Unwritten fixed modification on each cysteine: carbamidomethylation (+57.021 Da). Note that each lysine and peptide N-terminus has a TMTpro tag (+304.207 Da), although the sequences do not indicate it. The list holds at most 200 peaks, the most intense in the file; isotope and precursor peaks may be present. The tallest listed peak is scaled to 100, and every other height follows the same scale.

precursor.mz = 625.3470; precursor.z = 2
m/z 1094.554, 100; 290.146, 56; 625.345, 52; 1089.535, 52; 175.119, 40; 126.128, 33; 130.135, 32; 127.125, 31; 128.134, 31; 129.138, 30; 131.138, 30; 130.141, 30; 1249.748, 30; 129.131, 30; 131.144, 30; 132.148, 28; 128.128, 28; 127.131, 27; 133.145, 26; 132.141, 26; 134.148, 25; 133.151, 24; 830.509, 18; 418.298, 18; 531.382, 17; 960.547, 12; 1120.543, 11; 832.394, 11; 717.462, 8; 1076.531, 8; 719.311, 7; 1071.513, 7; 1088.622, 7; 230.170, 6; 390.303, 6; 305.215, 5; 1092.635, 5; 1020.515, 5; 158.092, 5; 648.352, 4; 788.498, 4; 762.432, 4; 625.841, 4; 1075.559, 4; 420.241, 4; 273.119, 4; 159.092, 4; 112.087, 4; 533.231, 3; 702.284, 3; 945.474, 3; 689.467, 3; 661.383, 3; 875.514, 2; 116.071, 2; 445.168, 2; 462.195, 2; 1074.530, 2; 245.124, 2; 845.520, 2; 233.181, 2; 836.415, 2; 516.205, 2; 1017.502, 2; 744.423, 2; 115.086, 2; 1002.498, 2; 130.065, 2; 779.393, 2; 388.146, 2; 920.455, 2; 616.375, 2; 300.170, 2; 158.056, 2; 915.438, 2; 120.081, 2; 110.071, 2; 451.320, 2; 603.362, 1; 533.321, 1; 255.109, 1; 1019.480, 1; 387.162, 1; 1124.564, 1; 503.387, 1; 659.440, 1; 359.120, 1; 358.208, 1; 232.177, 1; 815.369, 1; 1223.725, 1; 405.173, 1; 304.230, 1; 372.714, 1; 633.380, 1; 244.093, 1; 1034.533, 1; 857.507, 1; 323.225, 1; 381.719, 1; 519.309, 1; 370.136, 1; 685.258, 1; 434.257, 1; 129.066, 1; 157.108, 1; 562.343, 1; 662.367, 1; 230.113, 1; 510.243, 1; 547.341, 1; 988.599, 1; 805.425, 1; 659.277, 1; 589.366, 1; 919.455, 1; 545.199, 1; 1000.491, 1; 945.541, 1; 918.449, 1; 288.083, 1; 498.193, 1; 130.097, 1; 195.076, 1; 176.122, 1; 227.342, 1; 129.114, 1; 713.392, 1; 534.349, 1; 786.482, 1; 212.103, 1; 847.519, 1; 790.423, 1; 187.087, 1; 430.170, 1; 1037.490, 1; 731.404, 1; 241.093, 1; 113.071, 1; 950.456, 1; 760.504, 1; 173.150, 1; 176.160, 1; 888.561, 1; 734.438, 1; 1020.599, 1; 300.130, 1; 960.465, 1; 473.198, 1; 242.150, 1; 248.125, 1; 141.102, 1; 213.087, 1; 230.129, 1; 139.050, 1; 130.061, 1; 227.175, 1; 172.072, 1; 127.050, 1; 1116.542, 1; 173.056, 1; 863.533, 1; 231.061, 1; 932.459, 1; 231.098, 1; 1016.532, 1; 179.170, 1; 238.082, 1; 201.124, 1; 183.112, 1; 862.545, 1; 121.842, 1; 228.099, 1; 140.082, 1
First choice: LLWAGDDR (confidence 99%)
Modifications: only the fixed ones
Molecular formula: C50[13C]7H89N13[15N]2O16
Monoisotopic mass: 1248.6787 Da
Precursor error: +0.6 ppm
Explained intensity: 67%
Cleavages seen: 7 of 7
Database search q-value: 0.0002
Source protein: WD repeat domain 13 (Wdr13, G3V6Q3)
Protein positions: 318-325
Interpreted peaks: 112.087 -> imm. R-NH3, 126.128 -> tag reporter, 127.125 -> tag reporter, 127.131 -> tag reporter, 128.128 -> tag reporter, 128.134 -> tag reporter, 129.066 -> int AG, 129.114 -> imm. R, 129.131 -> tag reporter, 129.138 -> tag reporter, 130.135 -> tag reporter, 130.141 -> tag reporter, 131.138 -> tag reporter, 131.144 -> tag reporter, 132.141 -> tag reporter, 132.148 -> tag reporter, 133.145 -> tag reporter, 133.151 -> tag reporter, 134.148 -> tag reporter, 157.108 -> y1-H2O+, 158.092 -> y1-NH3+, 159.092 -> imm. W, 173.056 -> int GD, 175.119 -> y1+, 176.122 -> y1+ 13C, 231.061 -> int DD, 244.093 -> int AGD, 273.119 -> y2-NH3+, 288.083 -> int GDD, 290.146 -> y2+, 300.170 -> int LW, 305.215 -> intact tag, 359.120 -> int AGDD, 387.162 -> y3-H2O+, 388.146 -> y3-NH3+, 390.303 -> a1+, 405.173 -> y3+, 418.298 -> b1+, 430.170 -> int WAGD, 445.168 -> y4-NH3+, 462.195 -> y4+, 503.387 -> a2+, 516.205 -> y5-NH3+, 531.382 -> b2+, 533.231 -> y5+, 625.345 -> parent++, 689.467 -> a3+, 702.284 -> y6-NH3+, 717.462 -> b3+, 719.311 -> y6+, 760.504 -> a4+, 788.498 -> b4+, 815.369 -> y7-NH3+, 832.394 -> y7+, 845.520 -> b5+, 960.547 -> b6+

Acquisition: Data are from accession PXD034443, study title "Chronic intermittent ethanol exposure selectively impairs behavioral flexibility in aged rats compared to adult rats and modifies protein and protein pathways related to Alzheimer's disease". Source organism: Rattus norvegicus. Sample conditions: material: hippocampus; time: young adult (8 weeks old at start); tmt mix: ethanol gavage and water gavage rats; fraction: 8. Digestion: trypsin. Mass spectrometer: Q Exactive HF.